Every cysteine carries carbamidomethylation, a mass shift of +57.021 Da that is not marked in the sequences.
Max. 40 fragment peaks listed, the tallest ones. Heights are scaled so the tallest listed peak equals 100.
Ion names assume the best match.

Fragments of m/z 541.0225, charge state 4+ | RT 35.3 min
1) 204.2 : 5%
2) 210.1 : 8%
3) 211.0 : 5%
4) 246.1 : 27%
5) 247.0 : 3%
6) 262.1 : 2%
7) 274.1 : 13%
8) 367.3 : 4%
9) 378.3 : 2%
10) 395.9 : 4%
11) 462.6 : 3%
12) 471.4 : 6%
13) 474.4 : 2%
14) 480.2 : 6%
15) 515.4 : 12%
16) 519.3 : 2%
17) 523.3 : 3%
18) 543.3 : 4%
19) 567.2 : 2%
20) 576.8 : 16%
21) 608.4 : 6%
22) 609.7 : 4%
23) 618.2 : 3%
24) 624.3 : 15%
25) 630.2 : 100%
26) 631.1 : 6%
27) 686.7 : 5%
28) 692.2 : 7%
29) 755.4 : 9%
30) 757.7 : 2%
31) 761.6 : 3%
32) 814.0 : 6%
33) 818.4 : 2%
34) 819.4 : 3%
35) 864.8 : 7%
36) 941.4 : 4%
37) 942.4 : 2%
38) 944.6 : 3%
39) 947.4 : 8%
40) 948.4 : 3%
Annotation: 204.2 is y2; 367.3 is y3; 480.2 is y4; 608.4 is y5; 755.4 is y6; 378.3 is y6++; 941.4 is y7; 814.0 is y12++; 576.8 is y13+++; 944.6 is y14++; 274.1 is b2; 246.1 is a2; 624.3 is y14-H2O+++ or y14-NH3+++; 630.2 is y14+++ or b5-H2O; 942.4 is y7 iso1
Leading candidate: SWCTLRTWEWFKLYGK (prob. 0.99)
Formula: C104H145N25O24S
Monoisotopic mass: 2160.0615 Da
Mass error: -0.3 ppm
Source protein: Myosin-4 (unc-54, P02566)
Protein positions: 829-844
Protein's organism: Caenorhabditis elegans
Residues the ladder does not order: S1-W2, L5-E9, G15-K16

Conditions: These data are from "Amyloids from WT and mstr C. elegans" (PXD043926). Taxon: Caenorhabditis elegans. The study profiles the amyloid proteome of Caenorhabditis elegans, comparing wild-type (N2) worms with an mstr strain. Amyloids were enriched from young adult worms and analysed by bottom-up proteomics. Sample conditions: strain: N2; genotype: wild type; material: whole worms; time: young adult; extract: amyloid enrichment (water-recovered, NaCl-precipitated insoluble fraction). For digestion, trypsin was used. Fragmentation: HCD; instrument: Orbitrap Fusion Lumos. Low-resolution MS/MS; allow 0.5 m/z on fragment masses.